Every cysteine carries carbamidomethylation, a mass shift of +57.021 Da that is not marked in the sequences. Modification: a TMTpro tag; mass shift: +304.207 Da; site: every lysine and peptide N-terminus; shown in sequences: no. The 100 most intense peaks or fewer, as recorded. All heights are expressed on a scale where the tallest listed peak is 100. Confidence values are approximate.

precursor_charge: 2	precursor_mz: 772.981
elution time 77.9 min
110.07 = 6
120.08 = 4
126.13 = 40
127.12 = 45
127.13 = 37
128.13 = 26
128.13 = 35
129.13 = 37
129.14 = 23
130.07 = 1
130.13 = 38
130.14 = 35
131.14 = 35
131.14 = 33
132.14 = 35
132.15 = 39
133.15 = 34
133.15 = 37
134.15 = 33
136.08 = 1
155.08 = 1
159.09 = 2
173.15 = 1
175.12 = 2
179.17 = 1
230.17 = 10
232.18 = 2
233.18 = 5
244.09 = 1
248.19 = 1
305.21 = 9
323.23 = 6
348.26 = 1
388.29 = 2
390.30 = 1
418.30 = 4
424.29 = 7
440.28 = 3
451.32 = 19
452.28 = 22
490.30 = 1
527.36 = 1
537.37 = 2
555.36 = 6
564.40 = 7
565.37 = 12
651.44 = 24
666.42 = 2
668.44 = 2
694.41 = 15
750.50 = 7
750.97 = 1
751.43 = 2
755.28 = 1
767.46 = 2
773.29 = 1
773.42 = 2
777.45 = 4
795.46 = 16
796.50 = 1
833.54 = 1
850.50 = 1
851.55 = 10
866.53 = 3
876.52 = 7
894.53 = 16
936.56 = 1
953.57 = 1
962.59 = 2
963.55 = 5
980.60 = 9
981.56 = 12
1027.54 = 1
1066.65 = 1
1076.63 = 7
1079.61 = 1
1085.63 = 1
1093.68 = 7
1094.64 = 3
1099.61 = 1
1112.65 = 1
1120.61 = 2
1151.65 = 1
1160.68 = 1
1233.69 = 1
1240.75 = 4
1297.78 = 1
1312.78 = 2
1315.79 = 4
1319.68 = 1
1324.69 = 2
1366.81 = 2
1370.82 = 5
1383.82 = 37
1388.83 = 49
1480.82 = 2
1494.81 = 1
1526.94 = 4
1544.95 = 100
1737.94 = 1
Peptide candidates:
* FIETVSLK 0.99
Modified residues: only the fixed ones
Formula: C60[13C]14H123N11[15N]4O19
Calculated monoisotopic mass: 1543.9471 Da
Explained intensity: 82%
Bond coverage: 7 of 7
From protein: Transmembrane protein 47 (Tmem47, A6IPU9)
Location: 137-144
Precursor neutral mass: 1543.947 Da
Peak labels: 451.32 y1, 564.40 y2, 651.44 y3, 750.50 y4, 851.55 y5, 980.60 y6, 1093.68 y7, 452.28 b1, 565.37 b2, 694.41 b3, 795.46 b4, 894.53 b5, 981.56 b6, 1094.64 b7, 833.54 y5-H2O, 962.59 y6-H2O, 777.45 b4-H2O, 876.52 b5-H2O, 963.55 b6-H2O, 1076.63 b7-H2O, 424.29 a1, 537.37 a2, 666.42 a3, 767.46 a4, 866.53 a5, 953.57 a6, 1066.65 a7, 1544.95 p, 120.08 immonium F, 305.21 tag ion, 126.13 reporter, 127.12 reporter, 127.13 reporter, 128.13 reporter, 128.13 reporter, 129.13 reporter, 129.14 reporter, 130.13 reporter, 130.14 reporter, 131.14 reporter, 131.14 reporter, 132.14 reporter, 132.15 reporter, 133.15 reporter, 133.15 reporter, 134.15 reporter

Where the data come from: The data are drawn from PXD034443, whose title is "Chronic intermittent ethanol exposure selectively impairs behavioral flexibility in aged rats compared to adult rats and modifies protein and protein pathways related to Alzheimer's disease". This sample is of Rattus norvegicus origin. Sample details: material: hippocampus; time: young adult (8 weeks old at start); tmt mix: ethanol gavage and water gavage rats; fraction: 14. Proteolytic enzyme: trypsin. These spectra were measured on Q Exactive HF.